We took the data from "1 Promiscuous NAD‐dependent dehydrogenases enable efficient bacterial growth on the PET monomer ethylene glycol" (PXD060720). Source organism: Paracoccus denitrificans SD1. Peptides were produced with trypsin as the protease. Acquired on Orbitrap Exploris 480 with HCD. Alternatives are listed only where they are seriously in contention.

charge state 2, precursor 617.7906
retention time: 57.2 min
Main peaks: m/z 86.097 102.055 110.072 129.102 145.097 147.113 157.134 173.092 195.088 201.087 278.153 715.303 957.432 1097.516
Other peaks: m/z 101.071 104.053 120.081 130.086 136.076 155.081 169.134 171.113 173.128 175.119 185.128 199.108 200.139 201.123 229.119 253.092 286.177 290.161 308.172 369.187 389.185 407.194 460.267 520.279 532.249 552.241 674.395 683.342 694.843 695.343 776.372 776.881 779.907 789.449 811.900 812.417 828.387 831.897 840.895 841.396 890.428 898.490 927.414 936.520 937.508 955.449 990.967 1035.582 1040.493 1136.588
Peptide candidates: {"HGIEDYLEMK": "high, 99%"}
Modified residues: none
Molecular formula: C54H83N13O18S
Precursor error: -2.7 ppm
Cleavages seen: 8 of 9
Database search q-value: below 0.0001
Source protein: Succinate semialdehyde dehydrogenase (Pden_2257, A1B4A5)
Protein positions: 475-484
Precursor neutral mass: 1233.567 Da
Order not fixed by the main ion series: E4-D5
Interpreted peaks: 86.097 imm L/I | 102.055 imm E | 104.053 imm M | 110.072 imm H | 129.102 y1-H2O | 130.086 y1-NH3 | 136.076 imm Y | 147.113 y1 | 171.113 internal GI | 195.088 b2 | 278.153 y2 | 290.161 b3-H2O | 308.172 b3 | 389.185 y3-H2O | 407.194 y3 | 520.279 y4 | 552.241 b5 | 683.342 y5 | 715.303 b6 | 828.387 b7 | 927.414 y7 | 957.432 b8 | 1040.493 y8 | 1097.516 y9